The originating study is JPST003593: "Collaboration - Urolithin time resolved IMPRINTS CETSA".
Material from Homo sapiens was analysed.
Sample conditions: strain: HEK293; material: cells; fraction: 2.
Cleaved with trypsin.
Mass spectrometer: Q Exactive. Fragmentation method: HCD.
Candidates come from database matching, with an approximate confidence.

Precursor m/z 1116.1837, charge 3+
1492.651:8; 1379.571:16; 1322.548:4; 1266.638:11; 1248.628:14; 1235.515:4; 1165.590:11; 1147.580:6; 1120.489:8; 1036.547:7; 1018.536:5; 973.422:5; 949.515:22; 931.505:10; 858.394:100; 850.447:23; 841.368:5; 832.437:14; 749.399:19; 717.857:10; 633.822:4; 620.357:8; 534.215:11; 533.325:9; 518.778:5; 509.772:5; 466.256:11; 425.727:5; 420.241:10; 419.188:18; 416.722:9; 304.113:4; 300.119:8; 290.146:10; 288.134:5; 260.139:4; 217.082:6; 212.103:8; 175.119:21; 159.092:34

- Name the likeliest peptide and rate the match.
  (tmtpro)-DISETVSETWSTDVLGSDFDPNIDEDR [99%]

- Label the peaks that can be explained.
  y1 (175.12), y2 (290.15), y3 (419.19), y4 (534.22), y7 (858.39), y8 (973.42), y9 (1120.49), y10 (1235.52), y11 (1322.55), y12 (1379.57), y13 (1492.65), b1 (420.24), b2 (533.33), b3 (620.36), b4 (749.40), b5 (850.45), b6 (949.52), b7 (1036.55), b8 (1165.59), b9 (1266.64), y7-17 (841.37), b5-18 (832.44), b6-18 (931.51), b7-18 (1018.54), b8-18 (1147.58), b9-18 (1248.63), internal PN (212.10), internal SE (217.08), internal TW-28 (260.14), internal TW (288.13), internal STD (304.11), imm. W (159.09)